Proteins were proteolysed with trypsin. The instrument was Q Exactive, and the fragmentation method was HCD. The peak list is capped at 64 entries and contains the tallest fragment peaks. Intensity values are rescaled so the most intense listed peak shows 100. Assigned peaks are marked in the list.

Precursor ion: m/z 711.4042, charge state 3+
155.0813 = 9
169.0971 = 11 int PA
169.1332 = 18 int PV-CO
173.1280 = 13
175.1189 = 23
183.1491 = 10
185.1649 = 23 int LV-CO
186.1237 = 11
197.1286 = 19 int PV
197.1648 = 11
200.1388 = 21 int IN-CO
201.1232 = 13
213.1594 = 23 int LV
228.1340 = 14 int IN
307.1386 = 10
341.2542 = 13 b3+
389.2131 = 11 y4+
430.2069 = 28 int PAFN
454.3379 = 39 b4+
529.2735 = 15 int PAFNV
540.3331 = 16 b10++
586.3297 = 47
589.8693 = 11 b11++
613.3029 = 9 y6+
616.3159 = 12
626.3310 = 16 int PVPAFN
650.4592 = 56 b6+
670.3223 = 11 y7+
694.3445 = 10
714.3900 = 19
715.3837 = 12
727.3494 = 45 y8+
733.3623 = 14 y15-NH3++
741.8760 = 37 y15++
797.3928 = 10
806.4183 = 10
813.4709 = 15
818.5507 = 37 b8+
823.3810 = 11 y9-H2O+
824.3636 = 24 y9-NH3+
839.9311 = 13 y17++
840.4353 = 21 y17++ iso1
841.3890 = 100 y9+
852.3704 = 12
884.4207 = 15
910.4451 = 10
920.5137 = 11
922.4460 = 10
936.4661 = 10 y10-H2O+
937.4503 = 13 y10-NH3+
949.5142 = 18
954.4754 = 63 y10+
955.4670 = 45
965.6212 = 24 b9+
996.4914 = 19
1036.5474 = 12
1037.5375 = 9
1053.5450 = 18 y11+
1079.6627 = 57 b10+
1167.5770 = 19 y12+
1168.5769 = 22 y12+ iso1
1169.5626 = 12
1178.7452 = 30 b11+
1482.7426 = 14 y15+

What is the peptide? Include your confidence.
KLVLPVPAFNVINGGSHAGNK
Match confidence: high

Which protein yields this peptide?
phosphopyruvate hydratase (LOC104215959, A0A1U7VQN7, Nicotiana sylvestris), residues 147 to 167 (shared; other genes: 4).

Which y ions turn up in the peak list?
y4, y6, y7, y8, y9, y10, y11, y12, y15 and y17.

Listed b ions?
b3, b4, b6, b8, b9, b10 and b11.